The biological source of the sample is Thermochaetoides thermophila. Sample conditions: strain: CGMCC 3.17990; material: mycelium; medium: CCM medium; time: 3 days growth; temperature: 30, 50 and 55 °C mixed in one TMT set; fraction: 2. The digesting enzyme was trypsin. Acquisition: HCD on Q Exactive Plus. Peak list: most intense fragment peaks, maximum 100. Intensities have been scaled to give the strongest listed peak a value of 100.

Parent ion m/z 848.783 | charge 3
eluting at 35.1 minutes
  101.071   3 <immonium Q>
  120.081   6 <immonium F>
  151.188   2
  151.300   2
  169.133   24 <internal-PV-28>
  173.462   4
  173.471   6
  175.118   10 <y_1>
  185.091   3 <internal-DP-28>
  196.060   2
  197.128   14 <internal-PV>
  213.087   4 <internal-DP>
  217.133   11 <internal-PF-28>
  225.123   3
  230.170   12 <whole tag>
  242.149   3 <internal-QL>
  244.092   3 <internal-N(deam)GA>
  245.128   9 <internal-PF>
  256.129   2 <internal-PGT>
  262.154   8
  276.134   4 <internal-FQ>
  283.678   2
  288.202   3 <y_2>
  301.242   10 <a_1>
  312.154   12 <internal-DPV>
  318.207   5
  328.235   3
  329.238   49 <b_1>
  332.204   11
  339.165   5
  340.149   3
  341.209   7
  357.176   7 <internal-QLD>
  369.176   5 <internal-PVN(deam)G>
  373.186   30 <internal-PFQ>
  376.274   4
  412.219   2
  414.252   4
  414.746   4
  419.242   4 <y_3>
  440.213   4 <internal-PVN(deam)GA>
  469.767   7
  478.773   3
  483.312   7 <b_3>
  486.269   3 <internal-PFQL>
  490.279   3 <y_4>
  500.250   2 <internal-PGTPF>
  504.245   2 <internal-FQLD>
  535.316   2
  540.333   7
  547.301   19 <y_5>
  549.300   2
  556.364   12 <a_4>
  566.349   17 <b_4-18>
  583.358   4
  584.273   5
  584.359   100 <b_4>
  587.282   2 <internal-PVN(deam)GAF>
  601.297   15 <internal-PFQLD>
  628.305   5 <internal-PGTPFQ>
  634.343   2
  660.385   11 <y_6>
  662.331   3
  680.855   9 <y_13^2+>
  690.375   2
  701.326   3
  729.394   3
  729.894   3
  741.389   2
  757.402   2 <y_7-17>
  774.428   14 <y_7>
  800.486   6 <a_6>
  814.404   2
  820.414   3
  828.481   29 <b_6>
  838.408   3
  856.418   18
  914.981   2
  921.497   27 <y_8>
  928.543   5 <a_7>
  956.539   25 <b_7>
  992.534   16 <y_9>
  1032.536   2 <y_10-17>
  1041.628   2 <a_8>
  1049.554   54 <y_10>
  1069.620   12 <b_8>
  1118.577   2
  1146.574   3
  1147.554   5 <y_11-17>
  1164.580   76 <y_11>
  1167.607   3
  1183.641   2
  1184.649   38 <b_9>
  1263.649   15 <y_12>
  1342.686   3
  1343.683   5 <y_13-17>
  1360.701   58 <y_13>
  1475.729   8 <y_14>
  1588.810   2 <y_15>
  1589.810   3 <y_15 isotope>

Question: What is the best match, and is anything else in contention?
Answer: (tmt)-VPGTPFQLDPVN(deam)GAFNIGAMIR [confident]

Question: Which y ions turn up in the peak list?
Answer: y1, y2, y3, y4, y5, y6, y7, y8, y9, y10, y11, y12, y13, y14 and y15.

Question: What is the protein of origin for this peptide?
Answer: 2-methylcitrate dehydratase-like protein (CTHT_0013170, G0S1D1, Chaetomium thermophilum), residues 145 to 166.

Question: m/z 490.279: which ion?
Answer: What appears at m/z 490.279 is y_4, namely the last 4 residues (AMIR), charge 1+.

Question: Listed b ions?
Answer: b1, b3, b4, b6, b7, b8 and b9.